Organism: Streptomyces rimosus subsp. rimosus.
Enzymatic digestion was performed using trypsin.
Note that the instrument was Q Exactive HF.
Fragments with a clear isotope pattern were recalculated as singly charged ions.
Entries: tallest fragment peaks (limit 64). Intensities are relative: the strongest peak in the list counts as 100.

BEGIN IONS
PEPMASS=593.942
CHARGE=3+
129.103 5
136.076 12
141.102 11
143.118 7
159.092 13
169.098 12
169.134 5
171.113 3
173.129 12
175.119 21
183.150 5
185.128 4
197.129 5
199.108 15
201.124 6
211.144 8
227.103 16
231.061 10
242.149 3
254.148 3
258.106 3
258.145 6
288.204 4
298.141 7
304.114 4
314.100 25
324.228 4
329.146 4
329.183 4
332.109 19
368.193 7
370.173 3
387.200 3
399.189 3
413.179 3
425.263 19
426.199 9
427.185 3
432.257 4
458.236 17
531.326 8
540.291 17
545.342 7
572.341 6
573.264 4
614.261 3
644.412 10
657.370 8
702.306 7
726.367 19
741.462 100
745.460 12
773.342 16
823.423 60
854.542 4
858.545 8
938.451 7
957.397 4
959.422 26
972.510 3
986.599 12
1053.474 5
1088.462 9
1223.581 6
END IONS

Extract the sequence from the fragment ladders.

Converting the precursor at m/z 593.942 (3+) to neutral mass gives 1778.804 Da.

y series, read from the C-terminus, beginning at water plus a proton (19.018):
y1 175.119: +156.101 = R
y2 288.204: +113.085 = L/I
y3 425.263: +137.059 = H
y4 540.291: +115.028 = D
y5 726.367: +186.076 = W
y6 823.423: +97.056 = P
y7 938.451: +115.028 = D
y8 1053.474: +115.023 = D
y10 1223.581: +170.107 = a gap (could be A + V, or G + L/I, in either order)
MH+ minus the last y ion: 556.23 = residues left unassigned

From the N-terminus, the b series, with one proton (1.007) as its origin:
b2 169.098: +168.091 = a gap (could be A + P, in either order)
b3 298.141: +129.043 = E
b4 426.199: +128.058 = Q
b6 614.261: +188.062 = a gap (could be G + M, or S + T, in either order)
b(n) 957.397: +343.136 = residues left unassigned

Given the precursor mass, the b ion at 426.199 and the y ion at 1223.581 break bonds that are 131.04 apart: M
Given the precursor mass, the b ion at 614.261 and the y ion at 1223.581 break bonds that are 57.02 apart: G
Given the precursor mass, the b ion at 614.261 and the y ion at 1053.474 break bonds that are 113.08 apart: L/I

Reading, N- to C-terminus: <168.091>EQMGLDDPWDHLR (unresolved stretches are given as masses). L = Leu or Ile.

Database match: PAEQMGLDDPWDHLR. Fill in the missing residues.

PA accounts for the 168.091 gap (calc. 168.090).
Its calculated mass is 1778.805 Da, and the precursor gives 1778.804.

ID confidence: 0.99
Ion assignments:
141.102: a2
159.092: immonium W
169.098: b2
175.119: y1
288.204: y2
298.141: b3
329.146: int AEQ
425.263: y3
426.199: b4
540.291: y4
614.261: b6
726.367: y5
823.423: y6
938.451: y7
957.397: b9
1053.474: y8
1223.581: y10